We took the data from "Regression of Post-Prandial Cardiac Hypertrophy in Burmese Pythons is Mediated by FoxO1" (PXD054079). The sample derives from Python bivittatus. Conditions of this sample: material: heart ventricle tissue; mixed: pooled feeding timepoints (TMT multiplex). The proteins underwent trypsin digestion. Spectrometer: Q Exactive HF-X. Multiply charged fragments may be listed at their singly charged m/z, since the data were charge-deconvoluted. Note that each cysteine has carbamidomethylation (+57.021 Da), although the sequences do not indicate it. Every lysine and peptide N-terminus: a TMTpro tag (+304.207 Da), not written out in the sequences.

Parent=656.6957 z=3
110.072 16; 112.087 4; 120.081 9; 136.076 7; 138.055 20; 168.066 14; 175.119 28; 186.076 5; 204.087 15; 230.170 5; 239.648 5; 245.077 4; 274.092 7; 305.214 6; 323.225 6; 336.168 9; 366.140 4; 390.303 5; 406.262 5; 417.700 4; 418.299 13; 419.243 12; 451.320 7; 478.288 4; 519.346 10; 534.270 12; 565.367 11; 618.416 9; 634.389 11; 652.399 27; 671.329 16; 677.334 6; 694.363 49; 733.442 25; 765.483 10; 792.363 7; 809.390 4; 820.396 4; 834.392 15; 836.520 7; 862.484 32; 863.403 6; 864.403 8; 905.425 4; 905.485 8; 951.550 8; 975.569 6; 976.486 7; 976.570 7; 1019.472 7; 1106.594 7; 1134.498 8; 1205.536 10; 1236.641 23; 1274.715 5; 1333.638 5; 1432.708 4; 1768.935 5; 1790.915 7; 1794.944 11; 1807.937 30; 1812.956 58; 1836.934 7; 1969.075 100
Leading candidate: TIVDELLADSEFRR
Confidence: 99%
Monoisotopic mass: 1967.0648 Da
Precursor error: +0.2 ppm
Matched intensity: 30%
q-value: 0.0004
Protein match: Deoxynucleotidyltransferase terminal-interacting protein 2 isoform X1 (DNTTIP2, A0A9F2Q392)
Protein positions: 749-762
Taxon: Python bivittatus
Peak assignments:
y(1)	175.119
y(3)	478.288
y(3) 2+	239.648
y(5)	694.363
y(6)	809.390
y(9)	1106.594
b(1)	406.262
b(2)	519.346
b(3)	618.416
b(4)	733.442
b(5)	862.484
b(6)	975.569
b(9)	1274.715
y(5)-NH3	677.334
y(6)-NH3	792.363
y(7)-NH3	863.403
y(8)-NH3	976.486
y(11)-NH3	1333.638
y(12)-NH3	1432.708
imm R-NH3	112.087
imm F	120.081
tag ion	305.214